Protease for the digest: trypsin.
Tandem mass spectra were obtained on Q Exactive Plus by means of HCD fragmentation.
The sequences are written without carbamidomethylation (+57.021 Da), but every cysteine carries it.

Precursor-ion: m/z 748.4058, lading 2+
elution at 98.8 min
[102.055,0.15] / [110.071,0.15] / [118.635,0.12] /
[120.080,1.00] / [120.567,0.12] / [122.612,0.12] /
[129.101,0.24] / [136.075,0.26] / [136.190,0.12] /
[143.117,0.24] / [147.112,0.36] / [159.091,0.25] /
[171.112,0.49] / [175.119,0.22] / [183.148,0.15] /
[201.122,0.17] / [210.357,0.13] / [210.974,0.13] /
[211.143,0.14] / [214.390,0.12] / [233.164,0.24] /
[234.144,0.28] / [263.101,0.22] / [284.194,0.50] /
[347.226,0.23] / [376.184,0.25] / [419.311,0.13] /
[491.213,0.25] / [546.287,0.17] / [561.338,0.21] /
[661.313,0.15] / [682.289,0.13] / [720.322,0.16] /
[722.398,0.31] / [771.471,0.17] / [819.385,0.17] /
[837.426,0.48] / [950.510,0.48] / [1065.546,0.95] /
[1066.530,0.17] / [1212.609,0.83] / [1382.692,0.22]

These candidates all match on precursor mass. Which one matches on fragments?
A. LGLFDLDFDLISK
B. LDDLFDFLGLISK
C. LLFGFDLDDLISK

Selected: A, LGLFDLDFDLISK. Matched b and y ion counts: 11 for A, 3 for B and 4 for C.

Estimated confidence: almost certain, 99%
Identified fragments:
120.08,imm F
129.10,y(1)-H2O
143.12,a(2)
147.11,y(1)
171.11,b(2)
201.12,internal IS
234.14,y(2)
263.10,internal FD
284.19,b(3)
347.23,y(3)
376.18,internal LFD
491.21,internal FDLD
546.29,b(5)
722.40,y(6)
837.43,y(7)
950.51,y(8)
1065.55,y(9)
1212.61,y(10)
1382.69,y(12)